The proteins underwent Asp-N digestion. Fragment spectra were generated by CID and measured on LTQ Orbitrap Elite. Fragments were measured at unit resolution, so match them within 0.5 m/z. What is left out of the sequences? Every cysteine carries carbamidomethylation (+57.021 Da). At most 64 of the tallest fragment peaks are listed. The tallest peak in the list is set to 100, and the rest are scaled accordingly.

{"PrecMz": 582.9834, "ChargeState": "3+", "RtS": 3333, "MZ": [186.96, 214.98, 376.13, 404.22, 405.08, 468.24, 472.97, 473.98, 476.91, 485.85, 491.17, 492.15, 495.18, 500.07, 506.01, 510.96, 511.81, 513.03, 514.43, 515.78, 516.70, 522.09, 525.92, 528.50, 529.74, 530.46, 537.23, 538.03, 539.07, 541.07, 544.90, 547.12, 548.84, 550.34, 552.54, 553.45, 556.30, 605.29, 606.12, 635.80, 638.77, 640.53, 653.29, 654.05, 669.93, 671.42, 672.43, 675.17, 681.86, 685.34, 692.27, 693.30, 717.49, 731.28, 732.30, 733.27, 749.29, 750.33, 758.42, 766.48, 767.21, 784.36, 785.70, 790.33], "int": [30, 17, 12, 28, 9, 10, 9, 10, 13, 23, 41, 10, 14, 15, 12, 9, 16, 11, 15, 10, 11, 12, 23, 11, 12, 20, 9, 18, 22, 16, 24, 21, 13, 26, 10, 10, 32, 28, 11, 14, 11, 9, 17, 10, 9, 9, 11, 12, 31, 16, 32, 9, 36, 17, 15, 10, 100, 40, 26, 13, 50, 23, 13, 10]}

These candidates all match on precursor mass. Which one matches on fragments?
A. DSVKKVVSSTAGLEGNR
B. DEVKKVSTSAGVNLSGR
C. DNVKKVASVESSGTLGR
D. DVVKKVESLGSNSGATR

DVVKKVESLGSNSGATR, choice D.

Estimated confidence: 99%
Labelled peaks: a2 = 186.96, b2 = 214.98, y4 = 404.22, y4 M+1 = 405.08, y5 = 491.17, y5 M+1 = 492.15, b10^2 = 528.50, y6 = 605.29, y6 M+1 = 606.12, y13^2 = 653.29, b13^2 = 672.43, y7 = 692.27, y7 M+1 = 693.30, y14^2 = 717.49, y8 = 749.29, y8 M+1 = 750.33, y15^2 = 767.21